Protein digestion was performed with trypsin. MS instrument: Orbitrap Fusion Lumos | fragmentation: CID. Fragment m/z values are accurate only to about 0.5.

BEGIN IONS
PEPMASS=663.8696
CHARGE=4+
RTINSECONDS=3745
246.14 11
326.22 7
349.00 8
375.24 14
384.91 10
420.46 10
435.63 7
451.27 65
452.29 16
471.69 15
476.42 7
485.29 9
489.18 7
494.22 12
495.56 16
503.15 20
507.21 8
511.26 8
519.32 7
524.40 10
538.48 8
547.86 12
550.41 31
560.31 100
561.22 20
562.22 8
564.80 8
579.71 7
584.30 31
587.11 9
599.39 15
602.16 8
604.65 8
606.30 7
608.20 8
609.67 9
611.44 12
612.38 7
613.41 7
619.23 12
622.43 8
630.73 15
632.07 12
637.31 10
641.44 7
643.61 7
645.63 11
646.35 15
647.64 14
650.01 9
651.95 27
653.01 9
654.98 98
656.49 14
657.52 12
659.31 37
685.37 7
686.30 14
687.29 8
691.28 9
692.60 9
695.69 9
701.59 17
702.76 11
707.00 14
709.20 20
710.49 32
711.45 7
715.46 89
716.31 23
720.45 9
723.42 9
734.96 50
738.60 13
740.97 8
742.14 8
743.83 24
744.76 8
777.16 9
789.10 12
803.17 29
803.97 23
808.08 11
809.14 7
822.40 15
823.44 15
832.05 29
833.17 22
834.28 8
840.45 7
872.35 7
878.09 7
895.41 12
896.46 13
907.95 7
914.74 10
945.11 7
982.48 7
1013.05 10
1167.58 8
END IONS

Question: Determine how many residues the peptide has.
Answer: Number of residues: 16.

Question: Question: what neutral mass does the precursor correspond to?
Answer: 2651.449 Da; that is (m/z − 1.00728) times 4.

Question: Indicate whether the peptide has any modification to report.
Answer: Yes, the peptide carries a TMTpro tag on the N-terminus, oxidation on M3, a TMTpro tag on K7 and a TMTpro tag on K16.

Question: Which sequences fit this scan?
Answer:
- (+304.21)-FSM(+15.99)PGFK(+304.21)GEGPEVDVK(+304.21) (prob. 98%)

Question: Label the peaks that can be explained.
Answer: 451.27: y1 +K(+304.21) | 550.41: y2 +V | 686.30: b3 +(+304.21)-FSM(+15.99) | 840.45: b5 +PG | 710.49: b7^2 +FK(+304.21) | 832.05: b10^2 +GEG | 945.11: b12^2 +PE | 822.40: b5-H2O | 511.26: a2 | 659.31: prec-H2O^4 | 687.29: b3+i